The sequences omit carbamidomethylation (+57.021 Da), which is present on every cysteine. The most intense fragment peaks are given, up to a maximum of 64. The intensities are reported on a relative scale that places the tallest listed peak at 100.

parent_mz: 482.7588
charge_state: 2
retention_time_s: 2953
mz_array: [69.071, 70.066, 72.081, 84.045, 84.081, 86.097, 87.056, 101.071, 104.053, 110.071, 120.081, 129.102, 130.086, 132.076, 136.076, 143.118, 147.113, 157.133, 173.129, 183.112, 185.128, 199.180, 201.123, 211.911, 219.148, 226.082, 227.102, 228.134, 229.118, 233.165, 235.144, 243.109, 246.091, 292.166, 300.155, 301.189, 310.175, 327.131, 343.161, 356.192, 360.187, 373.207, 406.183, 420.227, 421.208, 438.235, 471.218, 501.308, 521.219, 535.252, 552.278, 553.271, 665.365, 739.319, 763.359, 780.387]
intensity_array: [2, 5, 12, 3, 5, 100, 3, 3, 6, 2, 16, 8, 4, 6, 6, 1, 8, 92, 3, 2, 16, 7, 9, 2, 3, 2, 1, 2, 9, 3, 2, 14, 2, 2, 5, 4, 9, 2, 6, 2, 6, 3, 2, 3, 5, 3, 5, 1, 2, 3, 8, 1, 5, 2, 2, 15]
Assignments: 86.10 -> imm. L/I | 157.13 -> a2 | 185.13 -> b2 | 780.39 -> y6 | 243.11 -> internal-NQ | 201.12 -> internal-ID-CO | 310.18 -> y2 | 229.12 -> internal-ID | 129.10 -> y1-H2O | 552.28 -> y4 | 147.11 -> y1 | 136.08 -> imm. Y | 343.16 -> internal-DIN | 84.08 -> imm. K-NH3 | 300.16 -> b3 | 471.22 -> internal-DINQ | 421.21 -> y3-NH3 | 665.37 -> y5 | 130.09 -> y1-NH3 | 84.05 -> imm. Q-NH3 | 535.25 -> y4-NH3 | 438.24 -> y3 | 101.07 -> imm. Q | 87.06 -> imm. N | 356.19 -> internal-INQ | 228.13 -> internal-IN | 763.36 -> y6-NH3 | 292.17 -> y2-H2O
Hits:
1) AIDINQYK (firm, 99%)
Modified residues: none
Theoretical neutral mass: 963.5025 Da
Precursor mass error: +0.5 ppm
Share of listed intensity explained: 77%
Backbone bonds with an ion: 6 of 7
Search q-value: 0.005
Measured neutral mass: 963.503 Da

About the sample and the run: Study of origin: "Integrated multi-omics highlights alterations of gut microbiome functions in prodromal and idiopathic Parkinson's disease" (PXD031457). The peptides result from digestion with trypsin. Instrument | Q Exactive HF.